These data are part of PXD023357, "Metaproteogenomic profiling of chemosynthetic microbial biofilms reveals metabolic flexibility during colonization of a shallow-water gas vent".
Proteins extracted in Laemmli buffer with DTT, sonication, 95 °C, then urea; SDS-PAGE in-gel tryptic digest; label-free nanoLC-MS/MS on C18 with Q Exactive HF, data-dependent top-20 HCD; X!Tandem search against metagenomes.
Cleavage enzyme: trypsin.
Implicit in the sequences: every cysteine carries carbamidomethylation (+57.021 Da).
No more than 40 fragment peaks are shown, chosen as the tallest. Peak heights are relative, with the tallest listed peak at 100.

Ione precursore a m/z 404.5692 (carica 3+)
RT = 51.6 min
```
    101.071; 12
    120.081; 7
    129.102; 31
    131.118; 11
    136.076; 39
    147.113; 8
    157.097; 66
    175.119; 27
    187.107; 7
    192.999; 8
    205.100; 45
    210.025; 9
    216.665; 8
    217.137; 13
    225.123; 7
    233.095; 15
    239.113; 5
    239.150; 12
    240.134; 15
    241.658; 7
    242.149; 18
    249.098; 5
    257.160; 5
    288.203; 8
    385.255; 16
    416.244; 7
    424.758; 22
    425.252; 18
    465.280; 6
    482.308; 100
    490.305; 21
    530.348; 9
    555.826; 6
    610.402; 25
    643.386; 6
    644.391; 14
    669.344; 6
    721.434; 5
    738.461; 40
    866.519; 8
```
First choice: TMLQQKPPIR
Match probability: 99%
Modified residues: none
Elemental formula: C53H94N16O14S
Calculated mass: 1210.6856 Da
Explained intensity: 55%
Measured neutral mass: 1210.686 Da
Order not fixed by the main ion series: none
Ion assignments: 101.071 imm Q | 175.119 y1 | 205.100 a2 | 233.095 b2 | 241.658 y4(2+) | 242.149 int. LQ | 257.160 int. QK | 288.203 y2 | 385.255 y3 | 425.252 y7-NH3(2+) | 465.280 y4-NH3 | 482.308 y4 | 490.305 y8(2+) | 555.826 y9(2+) | 610.402 y5 | 721.434 y6-NH3 | 738.461 y6 | 866.519 y7